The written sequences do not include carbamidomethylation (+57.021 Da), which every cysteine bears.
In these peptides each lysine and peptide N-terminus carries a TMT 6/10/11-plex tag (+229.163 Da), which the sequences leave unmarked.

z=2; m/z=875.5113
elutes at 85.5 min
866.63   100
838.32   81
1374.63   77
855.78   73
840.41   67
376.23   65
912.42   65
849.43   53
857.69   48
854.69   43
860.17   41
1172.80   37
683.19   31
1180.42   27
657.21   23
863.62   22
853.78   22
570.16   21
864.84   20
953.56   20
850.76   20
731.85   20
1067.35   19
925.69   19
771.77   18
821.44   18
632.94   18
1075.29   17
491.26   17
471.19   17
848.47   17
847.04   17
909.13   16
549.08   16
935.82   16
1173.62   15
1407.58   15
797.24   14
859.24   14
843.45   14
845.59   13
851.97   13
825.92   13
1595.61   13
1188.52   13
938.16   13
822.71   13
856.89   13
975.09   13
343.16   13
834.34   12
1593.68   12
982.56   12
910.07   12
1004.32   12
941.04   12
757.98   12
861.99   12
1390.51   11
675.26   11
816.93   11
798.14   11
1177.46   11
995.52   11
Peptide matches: {"LQVLNDYLADK": "99%"}
Elemental formula: C74[13C]8H134N16[15N]2O23
Intensity explained: 42%
Precursor neutral mass: 1749.008 Da
Termini: one end was not made by the enzyme
Order not fixed by the main ion series: none
Fragment assignments: 343.16 -> b1, 376.23 -> y1, 471.19 -> b2, 491.26 -> y2, 570.16 -> b3, 657.21 -> y4-H2O, 675.26 -> y4, 683.19 -> b4, 797.24 -> b5, 838.32 -> y5, 866.63 -> prec-H2O++, 912.42 -> b6, 953.56 -> y6, 1067.35 -> y7, 1075.29 -> b7, 1180.42 -> y8, 1188.52 -> b8, 1374.63 -> b10, 1390.51 -> y10-NH3, 1407.58 -> y10

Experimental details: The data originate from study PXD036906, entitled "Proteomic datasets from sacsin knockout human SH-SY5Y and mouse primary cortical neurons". Species of origin: Mus musculus. Digestion of the proteins employed trypsin. MS2 fragmentation method: CID. MS2 resolution: low (0.5 m/z tolerance).